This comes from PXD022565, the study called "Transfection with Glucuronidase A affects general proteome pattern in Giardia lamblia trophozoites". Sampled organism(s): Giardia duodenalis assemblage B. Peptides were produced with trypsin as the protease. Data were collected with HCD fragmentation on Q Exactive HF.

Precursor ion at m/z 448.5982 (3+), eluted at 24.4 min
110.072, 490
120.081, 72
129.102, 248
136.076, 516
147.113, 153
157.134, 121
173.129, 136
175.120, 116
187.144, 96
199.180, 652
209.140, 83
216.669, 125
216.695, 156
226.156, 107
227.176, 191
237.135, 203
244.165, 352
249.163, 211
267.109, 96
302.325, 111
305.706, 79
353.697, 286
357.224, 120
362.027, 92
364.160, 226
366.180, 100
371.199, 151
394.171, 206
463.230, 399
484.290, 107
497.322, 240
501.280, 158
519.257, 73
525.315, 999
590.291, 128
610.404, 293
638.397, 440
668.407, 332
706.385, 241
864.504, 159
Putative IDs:
1. SLRPALPEHVPK	almost certain, 99%
Formula: C61H102N18O16 | Monoisotopic mass: 1342.7721 Da | Mass error: +0.5 ppm | Bonds covered: 6 of 11 | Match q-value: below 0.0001 | Residues whose order the peaks leave open: S1-R3, P4-A5, P7-H9
Annotation: 110.072 is imm. H; 129.102 is y1-H2O; 147.113 is y1; 173.129 is a2; 226.156 is y2-H2O; 244.165 is y2; 353.697 is y6++; 357.224 is b3; 364.160 is internal PEH; 366.180 is internal EHV; 463.230 is internal PEHV; 497.322 is a5; 501.280 is b9++; 525.315 is b5; 610.404 is a6; 638.397 is b6; 706.385 is y6